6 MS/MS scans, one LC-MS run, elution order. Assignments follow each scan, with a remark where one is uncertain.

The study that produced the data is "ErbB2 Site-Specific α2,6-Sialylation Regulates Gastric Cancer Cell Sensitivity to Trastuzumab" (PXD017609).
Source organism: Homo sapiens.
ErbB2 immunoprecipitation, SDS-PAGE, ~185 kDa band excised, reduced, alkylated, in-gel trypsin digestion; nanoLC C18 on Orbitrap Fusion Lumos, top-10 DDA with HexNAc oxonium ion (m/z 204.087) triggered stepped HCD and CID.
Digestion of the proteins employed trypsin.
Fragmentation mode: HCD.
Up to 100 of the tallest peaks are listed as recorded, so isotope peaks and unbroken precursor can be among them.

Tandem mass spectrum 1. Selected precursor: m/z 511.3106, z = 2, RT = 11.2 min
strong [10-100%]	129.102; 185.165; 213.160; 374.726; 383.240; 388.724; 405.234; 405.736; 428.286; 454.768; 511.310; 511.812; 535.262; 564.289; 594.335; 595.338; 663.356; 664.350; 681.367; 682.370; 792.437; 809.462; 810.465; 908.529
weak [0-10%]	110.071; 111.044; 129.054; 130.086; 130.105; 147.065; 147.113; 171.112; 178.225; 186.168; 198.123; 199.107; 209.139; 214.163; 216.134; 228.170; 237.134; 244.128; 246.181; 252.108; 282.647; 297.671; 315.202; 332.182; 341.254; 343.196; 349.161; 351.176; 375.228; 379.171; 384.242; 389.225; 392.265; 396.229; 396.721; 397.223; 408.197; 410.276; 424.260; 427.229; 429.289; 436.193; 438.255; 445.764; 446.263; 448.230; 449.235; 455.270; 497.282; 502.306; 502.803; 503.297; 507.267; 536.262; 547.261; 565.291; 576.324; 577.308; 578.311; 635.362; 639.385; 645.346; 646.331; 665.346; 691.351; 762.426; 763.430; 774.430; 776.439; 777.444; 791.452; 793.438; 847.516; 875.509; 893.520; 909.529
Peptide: LVKSPNHVK, probability 0.99
Monoisotopic mass: 1020.6080 Da | Intensity explained: 88% | Neutral mass: 1020.607 Da | Specificity: one end was not made by the enzyme | Order not fixed by the main ion series: none
Peak labels: 809.462 -> y7, 681.367 -> y6, 185.165 -> a2, 129.102 -> y1-H2O, 594.335 -> y5, 405.234 -> y7^2+, 810.465 -> y7 M+1, 682.370 -> y6 M+1, 663.356 -> y6-H2O, 511.310 -> prec^2+, 405.736 -> y7^2+ M+1, 213.160 -> b2, 792.437 -> y7-NH3, 511.812 -> prec^2+ M+1, 595.338 -> y5 M+1, 908.529 -> y8, 383.240 -> y3, 388.724 -> b7^2+, 454.768 -> y8^2+, 428.286 -> b4, 396.721 -> y7-NH3^2+, 228.170 -> y2-H2O, 448.230 -> int PNHV, 147.113 -> y1, 246.181 -> y2, 349.161 -> int PNH, 791.452 -> y7-H2O, 497.282 -> y4, 776.439 -> b7, 577.308 -> y5-NH3, 436.193 -> int SPNH, 396.229 -> y7-H2O^2+, 909.529 -> y8 M+1, 186.168 -> a2 M+1, 455.270 -> y8^2+ M+1, 216.134 -> int KS, 389.225 -> b7^2+ M+1, 875.509 -> b8, 110.071 -> imm H, 639.385 -> b6, 130.086 -> y1-NH3, 397.223 -> y7-NH3^2+ M+1, 237.134 -> int HV, 502.803 -> prec-NH3^2+, 793.438 -> y7-NH3 M+1, 341.254 -> b3, 130.105 -> y1-H2O M+1, 777.444 -> b7 M+1, 198.123 -> int KS-H2O, 445.764 -> y8-H2O^2+, 578.311 -> y5-NH3 M+1, 315.202 -> int VKS, 384.242 -> y3 M+1, 847.516 -> a8, 297.671 -> y5^2+, 449.235 -> int PNHV M+1, 438.255 -> b8^2+, 446.263 -> y8-H2O^2+ M+1, 502.306 -> prec-H2O^2+, 351.176 -> int NHV, 410.276 -> b4-H2O, 429.289 -> b4 M+1, 252.108 -> int NH, 332.182 -> y6-H2O^2+, 427.229 -> int KSPN, 209.139 -> int HV-CO, 214.163 -> b2 M+1

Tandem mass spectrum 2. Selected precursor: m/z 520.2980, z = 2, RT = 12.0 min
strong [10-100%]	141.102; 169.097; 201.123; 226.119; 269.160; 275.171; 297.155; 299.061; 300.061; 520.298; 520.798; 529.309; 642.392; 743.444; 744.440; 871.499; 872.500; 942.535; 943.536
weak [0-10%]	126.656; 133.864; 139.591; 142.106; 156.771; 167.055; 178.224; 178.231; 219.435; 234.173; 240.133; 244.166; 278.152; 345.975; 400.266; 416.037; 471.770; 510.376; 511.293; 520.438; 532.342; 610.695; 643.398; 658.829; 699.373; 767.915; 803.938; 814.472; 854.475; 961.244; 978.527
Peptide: PAGATLERPK, probability 0.99
Monoisotopic mass: 1038.5822 Da | Intensity explained: 77% | Source protein: Receptor tyrosine-protein kinase erbB-2 (ERBB2, P04626) | Protein positions: 1162-1171 | Neutral mass: 1038.581 Da | Order not fixed by the main ion series: P9-K10
Peak labels: 871.499 -> y8, 942.535 -> y9, 520.298 -> prec^2+, 520.798 -> prec^2+ M+1, 872.500 -> y8 M+1, 743.444 -> y6, 141.102 -> a2, 943.536 -> y9 M+1, 169.097 -> b2, 226.119 -> b3, 642.392 -> y5, 297.155 -> b4, 529.309 -> y4, 269.160 -> a4, 814.472 -> y7, 854.475 -> y8-NH3, 471.770 -> y9^2+, 400.266 -> y3, 643.398 -> y5 M+1, 244.166 -> y2, 142.106 -> a2 M+1

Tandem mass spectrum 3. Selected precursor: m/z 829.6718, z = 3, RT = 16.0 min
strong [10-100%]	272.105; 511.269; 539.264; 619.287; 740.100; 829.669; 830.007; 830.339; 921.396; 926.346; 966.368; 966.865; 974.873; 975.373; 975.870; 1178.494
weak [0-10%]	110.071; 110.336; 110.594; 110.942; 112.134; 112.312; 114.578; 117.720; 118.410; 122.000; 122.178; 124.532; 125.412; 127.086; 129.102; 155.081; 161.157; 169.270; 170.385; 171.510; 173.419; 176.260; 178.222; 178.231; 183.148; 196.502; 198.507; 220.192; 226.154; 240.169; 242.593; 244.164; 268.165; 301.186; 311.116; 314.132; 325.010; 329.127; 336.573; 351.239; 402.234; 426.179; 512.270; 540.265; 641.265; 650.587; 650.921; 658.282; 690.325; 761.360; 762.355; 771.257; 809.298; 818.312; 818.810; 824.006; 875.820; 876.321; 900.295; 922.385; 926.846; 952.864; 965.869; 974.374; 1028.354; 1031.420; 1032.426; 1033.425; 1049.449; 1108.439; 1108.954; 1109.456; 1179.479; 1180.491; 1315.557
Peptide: C(pyrocam)KGPLPTDC(cam)C(cam)HEQC(cam)AAGC(cam)TGPK, probability 0.75
Neutral mass: 2485.994 Da
Peak labels: 975.373 -> y17^2+ M+1, 974.873 -> y17^2+, 975.870 -> y17^2+ M+2, 511.269 -> a5, 539.264 -> b5, 830.007 -> prec^3+ M+1, 829.669 -> prec^3+, 1178.494 -> y11, 966.865 -> y17-NH3^2+ M+1, 966.368 -> y17-NH3^2+, 926.346 -> y16^2+, 921.396 -> y9, 272.105 -> b2, 830.339 -> prec^3+ M+2, 619.287 -> y6, 1049.449 -> y10, 301.186 -> y3, 1032.426 -> y10-NH3, 155.081 -> int GP, 540.265 -> b5 M+1, 690.325 -> y7, 244.164 -> y2, 875.820 -> y15^2+, 818.810 -> y14^2+ M+1, 129.102 -> y1-H2O, 761.360 -> y8, 771.257 -> int PTDC(cam)C(cam)H, 402.234 -> y4, 818.312 -> y14^2+, 926.846 -> y16^2+ M+1, 311.116 -> b3-H2O, 1031.420 -> y18^2+, 965.869 -> y17-H2O^2+, 127.086 -> int GP-CO, 1315.557 -> y12, 876.321 -> y15^2+ M+1, 658.282 -> y12^2+, 1033.425 -> y10-NH3 M+1, 426.179 -> b4, 809.298 -> y14-H2O^2+, 329.127 -> b3, 512.270 -> a5 M+1, 314.132 -> int PTD, 1108.439 -> y20^2+, 268.165 -> int GPL, 110.071 -> imm H, 226.154 -> y2-H2O

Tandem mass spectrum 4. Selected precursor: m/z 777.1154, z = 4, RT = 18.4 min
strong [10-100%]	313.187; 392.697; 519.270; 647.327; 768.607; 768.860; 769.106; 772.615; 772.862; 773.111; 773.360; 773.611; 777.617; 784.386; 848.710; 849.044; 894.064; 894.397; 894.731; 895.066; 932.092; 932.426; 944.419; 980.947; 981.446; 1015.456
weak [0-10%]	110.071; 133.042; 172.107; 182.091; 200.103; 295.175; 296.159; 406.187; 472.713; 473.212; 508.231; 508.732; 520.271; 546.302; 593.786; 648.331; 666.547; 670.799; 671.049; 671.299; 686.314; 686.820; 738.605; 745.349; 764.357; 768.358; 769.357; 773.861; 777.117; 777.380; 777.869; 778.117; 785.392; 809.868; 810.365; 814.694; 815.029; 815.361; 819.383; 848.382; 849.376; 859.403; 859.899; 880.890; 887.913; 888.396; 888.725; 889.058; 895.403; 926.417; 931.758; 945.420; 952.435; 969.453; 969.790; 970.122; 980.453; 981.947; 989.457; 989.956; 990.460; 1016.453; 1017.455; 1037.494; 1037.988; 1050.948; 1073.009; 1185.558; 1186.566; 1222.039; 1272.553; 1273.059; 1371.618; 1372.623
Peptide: QALLHTANRPEDEC(cam)VGEGLAC(cam)HQLC(cam)AR, probability 0.99
Monoisotopic mass: 3104.4339 Da | Intensity explained: 82% | Source protein: Receptor tyrosine-protein kinase erbB-2 (ERBB2, P04626) | Protein positions: 491-517 | Neutral mass: 3104.432 Da | Specificity: one end was not made by the enzyme | Order not fixed by the main ion series: Q1-A2, A7-R9, P10-V15, G16-E17, C25-R27
Peak labels: 773.111 -> prec-NH3^4+ M+1, 772.862 -> prec-NH3^4+, 773.360 -> prec-NH3^4+ M+2, 894.397 -> y23^3+ M+1, 894.731 -> y23^3+ M+2, 773.611 -> prec-NH3^4+ M+3, 848.710 -> y22^3+ M+1, 944.419 -> y7, 1015.456 -> y8, 784.386 -> y6, 647.327 -> y5, 849.044 -> y22^3+ M+2, 313.187 -> b3, 894.064 -> y23^3+, 932.426 -> y24^3+ M+2, 980.947 -> b18-NH3^2+, 772.615 -> prec-H2O^4+, 895.066 -> y23^3+ M+3, 392.697 -> y6^2+, 932.092 -> y24^3+ M+1, 981.446 -> b18-NH3^2+ M+1, 519.270 -> y4, 848.382 -> y22^3+, 815.029 -> y21^3+ M+1, 1016.453 -> y8 M+1, 110.071 -> imm H, 849.376 -> y22^3+ M+3, 200.103 -> b2, 785.392 -> y6 M+1, 970.122 -> y25^3+ M+2, 508.231 -> y8^2+, 945.420 -> y7 M+1, 1185.558 -> y10, 981.947 -> b18-NH3^2+ M+2, 969.453 -> y25^3+, 546.302 -> b5-NH3, 814.694 -> y21^3+, 989.956 -> b18^2+ M+1, 1037.494 -> b19-NH3^2+, 1371.618 -> y12, 472.713 -> y7^2+, 952.435 -> b17-NH3^2+, 406.187 -> y3, 1186.566 -> y10 M+1, 815.361 -> y21^3+ M+2, 809.868 -> b14-NH3^2+, 931.758 -> y24^3+, 969.790 -> y25^3+ M+1, 1073.009 -> b20-NH3^2+, 1037.988 -> b19-NH3^2+ M+1, 859.403 -> b15-NH3^2+, 473.212 -> y7^2+ M+1, 182.091 -> b2-H2O, 172.107 -> a2, 648.331 -> y5 M+1, 887.913 -> b16-NH3^2+, 810.365 -> b14-NH3^2+ M+1, 1017.455 -> y8 M+2, 295.175 -> b3-H2O, 1050.948 -> y18^2+, 686.314 -> y12^2+, 980.453 -> b18-H2O^2+, 520.271 -> y4 M+1, 859.899 -> b15-NH3^2+ M+1, 777.117 -> prec^4+, 133.042 -> imm C(cam), 296.159 -> b3-NH3, 989.457 -> b18^2+, 686.820 -> y12^2+ M+1, 1372.623 -> y12 M+1, 508.732 -> y8^2+ M+1, 990.460 -> b18^2+ M+2

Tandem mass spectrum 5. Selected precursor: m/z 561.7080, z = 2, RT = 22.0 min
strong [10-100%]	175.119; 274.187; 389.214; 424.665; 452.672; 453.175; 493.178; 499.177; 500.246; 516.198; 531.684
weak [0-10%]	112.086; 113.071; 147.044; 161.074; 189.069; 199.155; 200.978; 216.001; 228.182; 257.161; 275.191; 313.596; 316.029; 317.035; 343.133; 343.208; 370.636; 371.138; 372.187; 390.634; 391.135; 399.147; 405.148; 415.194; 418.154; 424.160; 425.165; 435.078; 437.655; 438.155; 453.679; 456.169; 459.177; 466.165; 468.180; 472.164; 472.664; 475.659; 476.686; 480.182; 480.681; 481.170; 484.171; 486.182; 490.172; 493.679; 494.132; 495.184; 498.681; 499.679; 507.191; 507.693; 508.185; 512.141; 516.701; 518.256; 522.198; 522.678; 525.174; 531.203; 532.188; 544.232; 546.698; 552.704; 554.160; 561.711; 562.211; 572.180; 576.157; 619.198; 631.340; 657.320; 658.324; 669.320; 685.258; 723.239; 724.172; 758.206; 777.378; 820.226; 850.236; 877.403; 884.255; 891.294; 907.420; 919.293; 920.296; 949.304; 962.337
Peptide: no reliable match
Neutral mass: 1121.401 Da

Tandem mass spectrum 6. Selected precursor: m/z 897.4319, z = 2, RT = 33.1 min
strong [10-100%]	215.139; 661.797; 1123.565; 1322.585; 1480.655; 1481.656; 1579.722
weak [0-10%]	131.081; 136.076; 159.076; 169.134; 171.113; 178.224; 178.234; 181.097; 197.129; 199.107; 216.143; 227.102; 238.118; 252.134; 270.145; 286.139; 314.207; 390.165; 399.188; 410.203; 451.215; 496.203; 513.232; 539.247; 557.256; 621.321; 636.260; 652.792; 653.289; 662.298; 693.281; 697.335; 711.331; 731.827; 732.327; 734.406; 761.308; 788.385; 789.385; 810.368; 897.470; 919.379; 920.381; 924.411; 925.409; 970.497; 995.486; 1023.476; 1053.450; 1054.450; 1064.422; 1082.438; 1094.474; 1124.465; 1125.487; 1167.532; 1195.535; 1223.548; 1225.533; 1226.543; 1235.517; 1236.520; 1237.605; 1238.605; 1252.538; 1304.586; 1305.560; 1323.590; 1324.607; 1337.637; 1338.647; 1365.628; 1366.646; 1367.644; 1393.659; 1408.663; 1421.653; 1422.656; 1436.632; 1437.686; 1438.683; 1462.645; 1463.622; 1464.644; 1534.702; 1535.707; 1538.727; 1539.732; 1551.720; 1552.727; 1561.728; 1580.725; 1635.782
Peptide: GTPTAENPEYLGLDVPV with a sodium ion in place of a proton (+21.982 Da); the site is not settled, probability 0.90
Source protein: Receptor tyrosine-protein kinase erbB-2 (ERBB2, P04626) | Protein positions: 1239-1255 | Neutral mass: 1792.849 Da
Peak labels: 1480.655 -> b14, 215.139 -> y2, 1481.656 -> b14 M+1, 1579.722 -> b15, 1123.565 -> y10, 1237.605 -> y11, 1366.646 -> y12, 1437.686 -> y13, 199.107 -> int TP, 1551.720 -> a15, 1580.725 -> b15 M+1, 171.113 -> int LG, 216.143 -> y2 M+1, 1463.622 -> b14-NH3, 513.232 -> int PTAEN, 1252.538 -> b12, 399.188 -> int PTAE, 1235.517 -> b12-NH3, 181.097 -> int TP-H2O, 270.145 -> int PTA, 653.289 -> b7-H2O, 1635.782 -> y15, 919.379 -> b9, 1238.605 -> y11 M+1, 1538.727 -> y14, 1438.683 -> y13 M+1, 1462.645 -> b14-H2O, 1552.727 -> a15 M+1, 1082.438 -> b10, 252.134 -> int PTA-H2O, 410.203 -> b5-H2O, 1337.637 -> a13, 314.207 -> y3, 1054.450 -> a10, 539.247 -> b6-H2O, 131.081 -> a2, 136.076 -> imm Y, 286.139 -> int GLD, 1367.644 -> y12 M+1, 159.076 -> b2, 1539.732 -> y14 M+1, 1338.647 -> a13 M+1, 1365.628 -> b13, 238.118 -> b3-H2O, 1236.520 -> b12-NH3 M+1, 920.381 -> b9 M+1, 1064.422 -> b10-H2O, 557.256 -> b6, 197.129 -> y2-H2O